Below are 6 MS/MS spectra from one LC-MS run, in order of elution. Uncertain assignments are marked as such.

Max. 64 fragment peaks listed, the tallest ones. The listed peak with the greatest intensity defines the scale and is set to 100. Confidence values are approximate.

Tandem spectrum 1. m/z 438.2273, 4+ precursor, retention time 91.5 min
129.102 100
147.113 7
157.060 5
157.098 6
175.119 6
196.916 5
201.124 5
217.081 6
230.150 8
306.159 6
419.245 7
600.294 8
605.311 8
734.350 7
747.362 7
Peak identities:
175.119: y1 +R
306.159: y2 +M
419.245: y3 +I
605.311: y5 +GE
734.350: y6 +E
600.294: b6
747.362: b7 +F
Potential peptides: {"KADIGDFLGVEGEIMR": "90%"}
Mass error: +1.9 ppm | From protein: Lysine--tRNA ligase (lysS, Q8DUW8) | Stretches of unproven order: K1-D6, L8-V10, G12-E13

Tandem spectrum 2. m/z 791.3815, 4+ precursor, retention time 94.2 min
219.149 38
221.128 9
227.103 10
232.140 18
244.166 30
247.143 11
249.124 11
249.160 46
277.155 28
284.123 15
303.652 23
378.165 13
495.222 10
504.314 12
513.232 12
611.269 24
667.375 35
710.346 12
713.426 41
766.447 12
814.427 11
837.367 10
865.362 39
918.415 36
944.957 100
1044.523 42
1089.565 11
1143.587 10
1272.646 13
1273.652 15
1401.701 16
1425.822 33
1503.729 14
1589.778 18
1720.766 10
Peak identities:
504.314: y5
667.375: y6 +Y
766.447: y7 +V
1044.523: y9 +DY
1143.587: y10 +V
1272.646: y11 +E
1401.701: y12 +E
1589.778: y14 +ST
944.957: y17++ +PAM
277.155: b2 +IY
918.415: b9
249.160: a2
227.103: internal-EP
378.165: internal-VDY
513.232: internal-PASGAE
1273.652: y11 13C
Potential peptides: {"IYEPASGAELGSVPAMSTEEVDYVYASAKK": "90%"}
Mass error: -4.6 ppm | From protein: NADP-dependent glyceraldehyde-3-phosphate dehydrogenase (gapN, Q59931) | Stretches of unproven order: I1-Y2, E3-E9, L10-V13, P14-M16, S17-T18, D22-Y23, A26-K30

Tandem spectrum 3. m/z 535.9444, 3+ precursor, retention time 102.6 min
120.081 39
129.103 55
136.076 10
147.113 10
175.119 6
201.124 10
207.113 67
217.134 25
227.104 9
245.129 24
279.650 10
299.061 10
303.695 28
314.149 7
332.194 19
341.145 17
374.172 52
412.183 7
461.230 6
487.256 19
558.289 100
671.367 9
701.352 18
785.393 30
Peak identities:
147.113: y1 +K
332.194: y3 +NA
461.230: y4 +E
558.289: y5 +P
279.650: y5++
671.367: y6 +I
129.103: y1-H2O
201.124: y2-NH3
314.149: b3-H2O
207.113: a2
217.134: internal-FP-CO
227.104: internal-PE
245.129: internal-FP
341.145: internal-PEN
374.172: internal-PFE
412.183: internal-PENA
487.256: internal-PFEI
701.352: internal-PFEIVD
120.081: F immonium
Potential peptides: {"SFPFEIVDIPENAK": "90%"}
Mass error: +1.7 ppm | From protein: YbhB/YbcL family Raf kinase inhibitor-like protein (IGS65_002220, A0AAX1K4E0) | Stretches of unproven order: S1-D8, N12-A13

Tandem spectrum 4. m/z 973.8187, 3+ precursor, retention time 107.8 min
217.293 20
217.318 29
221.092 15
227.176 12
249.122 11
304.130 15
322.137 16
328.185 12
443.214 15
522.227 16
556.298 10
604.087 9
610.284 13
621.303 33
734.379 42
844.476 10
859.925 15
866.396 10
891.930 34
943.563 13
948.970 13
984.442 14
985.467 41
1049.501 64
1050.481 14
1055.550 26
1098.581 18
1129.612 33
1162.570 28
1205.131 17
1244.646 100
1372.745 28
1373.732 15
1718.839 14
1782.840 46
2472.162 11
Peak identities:
610.284: y5
1049.501: y9
1162.570: y10 +L
1782.840: y16
891.930: y16++
221.092: b2 +GY
322.137: b3 +T
304.130: b3-H2O
328.185: internal-DVL
443.214: internal-DDVL
522.227: internal-PAESH
Potential peptides: {"GYTFDDVLLIPAESHVLPNEVSM[Oxidation]QTK": "60%"}

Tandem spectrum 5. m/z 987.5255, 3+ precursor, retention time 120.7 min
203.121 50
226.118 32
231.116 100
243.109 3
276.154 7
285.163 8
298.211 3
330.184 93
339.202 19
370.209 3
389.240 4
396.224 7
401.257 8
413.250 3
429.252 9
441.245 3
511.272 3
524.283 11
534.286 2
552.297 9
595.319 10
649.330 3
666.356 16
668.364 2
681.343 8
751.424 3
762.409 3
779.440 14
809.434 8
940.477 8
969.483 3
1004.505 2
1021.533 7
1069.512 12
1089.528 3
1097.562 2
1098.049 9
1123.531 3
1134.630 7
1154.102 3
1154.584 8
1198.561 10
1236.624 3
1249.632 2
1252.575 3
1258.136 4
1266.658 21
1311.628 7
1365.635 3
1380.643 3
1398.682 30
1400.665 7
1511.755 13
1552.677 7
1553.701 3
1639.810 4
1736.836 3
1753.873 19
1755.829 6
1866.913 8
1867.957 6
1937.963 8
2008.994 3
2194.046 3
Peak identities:
276.154: y2 +EK
389.240: y3 +L
552.297: y4 +Y
681.343: y5 +E
809.434: y6 +K
940.477: y7 +M
1069.512: y8 +E
1198.561: y9 +E
1311.628: y10 +L
1398.682: y11 +S
1511.755: y12 +I
1639.810: y13 +Q
1753.873: y14 +N
1937.963: y16 +AI
969.483: y16++
2008.994: y17 +A
1097.562: y19++ +GQ
1154.102: y20++ +L
1266.658: y22++ +PQ
231.116: b2 +MV
330.184: b3 +V
429.252: b4 +V
534.286: y4-H2O
396.224: y6-H2O++
1736.836: y14-NH3
1258.136: y22-NH3++
203.121: a2
401.257: a4
226.118: internal-PQ
243.109: internal-NQ
298.211: internal-VVV
339.202: internal-PQL
370.209: internal-LGQA
524.283: internal-PQLGQ
595.319: internal-PQLGQA
Potential peptides: {"MVVVPQLGQAAINQISLEEMKEYLEK": "99%"}
Mass error: +5.0 ppm | From protein: 3-dehydroquinate synthase (aroB, Q8DUW2) | Stretches of unproven order: M1-V2, P5-Q6, G8-Q9, A11-I12, E25-K26

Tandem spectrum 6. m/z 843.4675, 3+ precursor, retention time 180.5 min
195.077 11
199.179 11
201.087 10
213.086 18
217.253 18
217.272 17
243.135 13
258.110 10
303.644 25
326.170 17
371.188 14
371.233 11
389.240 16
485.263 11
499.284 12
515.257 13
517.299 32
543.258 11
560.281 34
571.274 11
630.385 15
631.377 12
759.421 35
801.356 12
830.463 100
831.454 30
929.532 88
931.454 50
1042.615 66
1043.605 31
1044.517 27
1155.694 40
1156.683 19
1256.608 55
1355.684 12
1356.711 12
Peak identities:
389.240: y3 +ELK
517.299: y4 +Q
630.385: y5 +I
759.421: y6 +E
830.463: y7 +A
929.532: y8 +V
1042.615: y9 +L
1155.694: y10 +L
560.281: b5
931.454: b8 +EEL
371.233: y3-H2O
499.284: y4-H2O
543.258: b5-NH3
1256.608: b11-H2O
1355.684: b12-H2O
201.087: internal-AE
243.135: internal-IE
258.110: internal-QE
485.263: internal-IEEL
Potential peptides: {"FGQNIEELLETVLLVAEIQELK": "99%"}
Mass error: +0.8 ppm | From protein: Translation initiation factor IF-2 (infB, Q8DVP9) | Stretches of unproven order: F1-I5, E6-L8, L9-V12, E20-K22

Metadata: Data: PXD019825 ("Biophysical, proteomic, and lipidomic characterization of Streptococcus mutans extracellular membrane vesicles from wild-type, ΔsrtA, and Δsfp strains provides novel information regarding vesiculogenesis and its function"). Sampled organism(s): Streptococcus mutans serotype C. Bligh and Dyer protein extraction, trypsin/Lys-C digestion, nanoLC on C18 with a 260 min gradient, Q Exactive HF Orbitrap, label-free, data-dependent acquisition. Conditions of this sample: material: cytoplasmic membrane; medium: Terleckyj defined medium; genotype: srtA deletion. Protein cleavage by trypsin. Mass spectrometer: Q Exactive HF.